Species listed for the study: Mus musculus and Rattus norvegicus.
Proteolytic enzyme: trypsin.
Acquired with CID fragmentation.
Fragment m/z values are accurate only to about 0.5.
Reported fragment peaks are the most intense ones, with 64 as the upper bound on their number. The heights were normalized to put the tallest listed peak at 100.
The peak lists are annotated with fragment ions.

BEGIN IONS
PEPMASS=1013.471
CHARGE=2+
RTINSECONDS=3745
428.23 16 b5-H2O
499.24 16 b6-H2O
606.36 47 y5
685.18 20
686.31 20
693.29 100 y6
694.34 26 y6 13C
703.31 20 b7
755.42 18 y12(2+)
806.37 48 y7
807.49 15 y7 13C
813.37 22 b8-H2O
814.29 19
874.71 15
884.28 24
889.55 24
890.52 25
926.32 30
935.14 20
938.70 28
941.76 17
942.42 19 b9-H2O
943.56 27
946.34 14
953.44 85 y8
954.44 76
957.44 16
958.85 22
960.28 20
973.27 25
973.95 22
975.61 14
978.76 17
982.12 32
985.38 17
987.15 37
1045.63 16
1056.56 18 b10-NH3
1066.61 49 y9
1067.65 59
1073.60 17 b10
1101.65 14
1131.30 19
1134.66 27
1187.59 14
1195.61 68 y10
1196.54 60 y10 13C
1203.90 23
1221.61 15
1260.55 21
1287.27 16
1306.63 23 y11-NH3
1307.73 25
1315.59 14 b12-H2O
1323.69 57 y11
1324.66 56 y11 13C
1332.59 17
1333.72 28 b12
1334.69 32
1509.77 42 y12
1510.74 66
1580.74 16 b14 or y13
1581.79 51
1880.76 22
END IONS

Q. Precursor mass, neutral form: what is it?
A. 2024.927 Da, i.e. (m/z − 1.00728) × 2.

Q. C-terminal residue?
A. Lysine (K)

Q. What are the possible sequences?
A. SATGEAWQEIM[Oxidation]LSC[Carbamidomethyl]LGEK
Estimated confidence: 0.99

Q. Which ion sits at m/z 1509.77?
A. m/z 1509.77 represents y12, namely the last 12 residues (WQEIMLSCLGEK), charge 1+.

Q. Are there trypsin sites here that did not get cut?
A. Count: 0.

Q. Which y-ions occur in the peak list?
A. y5, y6, y7, y8, y9, y10, y11 and y12.